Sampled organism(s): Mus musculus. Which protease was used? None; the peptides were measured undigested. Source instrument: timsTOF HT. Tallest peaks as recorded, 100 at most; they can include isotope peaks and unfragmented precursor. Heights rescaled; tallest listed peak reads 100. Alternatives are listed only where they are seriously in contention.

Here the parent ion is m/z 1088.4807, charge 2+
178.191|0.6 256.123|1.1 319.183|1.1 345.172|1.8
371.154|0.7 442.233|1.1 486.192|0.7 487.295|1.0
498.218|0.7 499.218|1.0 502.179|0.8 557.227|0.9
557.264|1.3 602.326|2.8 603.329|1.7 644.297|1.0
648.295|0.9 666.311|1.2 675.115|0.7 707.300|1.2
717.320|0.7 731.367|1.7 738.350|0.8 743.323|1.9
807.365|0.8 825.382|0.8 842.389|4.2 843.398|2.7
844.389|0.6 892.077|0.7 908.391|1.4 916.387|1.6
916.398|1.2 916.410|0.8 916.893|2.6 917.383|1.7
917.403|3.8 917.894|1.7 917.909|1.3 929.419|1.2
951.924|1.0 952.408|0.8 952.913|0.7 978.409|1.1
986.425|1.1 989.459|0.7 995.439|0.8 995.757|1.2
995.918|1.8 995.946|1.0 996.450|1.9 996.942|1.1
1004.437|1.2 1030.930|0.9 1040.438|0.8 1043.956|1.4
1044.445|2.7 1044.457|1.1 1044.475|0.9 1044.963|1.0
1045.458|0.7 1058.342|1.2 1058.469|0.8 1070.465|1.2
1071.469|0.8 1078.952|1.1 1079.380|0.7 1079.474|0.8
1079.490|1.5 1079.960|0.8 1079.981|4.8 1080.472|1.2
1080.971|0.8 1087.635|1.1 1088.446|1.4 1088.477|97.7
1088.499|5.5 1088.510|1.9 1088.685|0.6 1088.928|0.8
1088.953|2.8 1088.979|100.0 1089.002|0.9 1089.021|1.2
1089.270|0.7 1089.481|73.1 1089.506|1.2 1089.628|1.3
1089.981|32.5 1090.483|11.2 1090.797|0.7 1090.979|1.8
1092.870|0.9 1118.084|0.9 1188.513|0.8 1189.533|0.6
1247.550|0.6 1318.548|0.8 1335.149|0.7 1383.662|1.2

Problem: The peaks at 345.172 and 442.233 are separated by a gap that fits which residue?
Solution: The spacing of 97.061 matches proline (P), whose residue mass is 97.053.

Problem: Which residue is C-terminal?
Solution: Alanine, A.

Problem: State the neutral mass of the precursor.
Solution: Take the m/z, subtract 1.00728, multiply what remains by 2, and you get 2174.947 Da.

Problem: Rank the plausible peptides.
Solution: VSSAPDDAVSEEEEEDQLRA - 99%

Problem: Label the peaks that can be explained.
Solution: precursor^2 = 1088.48 | precursor-NH3^2 = 1079.98 | b9 = 842.39 | y16^2 iso2 = 917.40 | y5 = 602.33 | b9 iso1 = 843.40 | y16^2 iso1 = 916.89 | b8 = 743.32 | y18^2 iso2 = 996.45 | b4 = 345.17 | y5 iso1 = 603.33 | y6 = 731.37 | b19^2 = 1043.96 | y16^2 iso3 = 917.91 | b6 = 557.26 | y16^2 = 916.40 | b10 = 929.42 | b5 = 442.23 | b19^2 iso1 = 1044.46 | y18-H2O^2 = 986.43 | y4 = 487.30 | y18^2 iso1 = 995.95 | y17^2 = 951.92 | b19^2 iso2 = 1044.96 | y18^2 = 995.44 | b11-H2O = 1040.44 | b11 = 1058.47 | EEDQ internal = 502.18 | precursor-H2O^2 = 1079.47 | y8 = 989.46 | PDDAV internal = 498.22 | y12^2 = 717.32 | SAPD internal = 371.15 | b19^2 iso3 = 1045.46 | y10 = 1247.55

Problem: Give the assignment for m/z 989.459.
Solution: The ion y8 gives the peak at m/z 989.459; it corresponds to the last 8 residues (EEEDQLRA), charge 1+.

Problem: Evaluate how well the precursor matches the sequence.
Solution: The m/z should be 1088.4798 in theory, so the error is +0.8 ppm.

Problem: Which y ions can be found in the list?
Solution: y4, y5, y6, y8, y10, y12, y16, y17 and y18.